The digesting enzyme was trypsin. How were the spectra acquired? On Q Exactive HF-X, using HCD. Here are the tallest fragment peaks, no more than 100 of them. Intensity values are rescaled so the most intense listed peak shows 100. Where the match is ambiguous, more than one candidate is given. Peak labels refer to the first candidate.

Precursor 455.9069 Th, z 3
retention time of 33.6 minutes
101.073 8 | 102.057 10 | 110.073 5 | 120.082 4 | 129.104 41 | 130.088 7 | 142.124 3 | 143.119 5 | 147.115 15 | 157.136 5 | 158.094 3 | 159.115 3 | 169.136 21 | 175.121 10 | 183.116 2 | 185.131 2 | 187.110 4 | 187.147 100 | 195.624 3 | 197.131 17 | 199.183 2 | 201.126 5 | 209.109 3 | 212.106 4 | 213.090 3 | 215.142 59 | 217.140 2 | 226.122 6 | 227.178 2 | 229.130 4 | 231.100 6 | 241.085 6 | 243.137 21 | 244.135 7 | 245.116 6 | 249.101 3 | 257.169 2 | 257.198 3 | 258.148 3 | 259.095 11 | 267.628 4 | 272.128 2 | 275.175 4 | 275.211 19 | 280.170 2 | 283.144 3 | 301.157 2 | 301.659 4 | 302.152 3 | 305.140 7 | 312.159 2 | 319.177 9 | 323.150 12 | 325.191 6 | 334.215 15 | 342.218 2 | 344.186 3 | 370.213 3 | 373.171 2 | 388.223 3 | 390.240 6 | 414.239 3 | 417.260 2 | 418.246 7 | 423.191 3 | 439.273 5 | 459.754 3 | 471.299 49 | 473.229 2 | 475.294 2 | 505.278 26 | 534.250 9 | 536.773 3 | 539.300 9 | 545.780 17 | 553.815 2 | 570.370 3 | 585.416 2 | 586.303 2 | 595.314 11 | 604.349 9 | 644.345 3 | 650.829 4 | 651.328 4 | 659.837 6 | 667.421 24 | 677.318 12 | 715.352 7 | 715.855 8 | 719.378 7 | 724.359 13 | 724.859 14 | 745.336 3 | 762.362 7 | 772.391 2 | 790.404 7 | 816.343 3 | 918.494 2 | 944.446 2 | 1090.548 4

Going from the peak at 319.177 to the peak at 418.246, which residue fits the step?
The distance between the peaks is 99.069, which fits the residue mass of valine (V), 99.068.

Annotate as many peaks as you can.
110.073 Imm-H, 158.094 y1-17, 175.121 y1, 209.109 b2, 244.135 y5-18^2, 267.628 b5^2, 302.152 y3-17, 305.140 b3-18, 319.177 y3, 323.150 b3, 373.171 b7-17^2, 418.246 y4, 505.278 y5, 534.250 b5, 604.349 y6, 719.378 y7, 745.336 b7-17, 762.362 b7

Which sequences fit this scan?
- HANPNLDVSVGSR: 0.99

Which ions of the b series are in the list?
b2, b3, b5 and b7.

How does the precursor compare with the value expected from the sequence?
The m/z calculates to 455.9005, so the error is +14.0 ppm.

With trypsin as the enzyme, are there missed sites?
There are none.

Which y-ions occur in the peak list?
y1, y3, y4, y5, y6 and y7.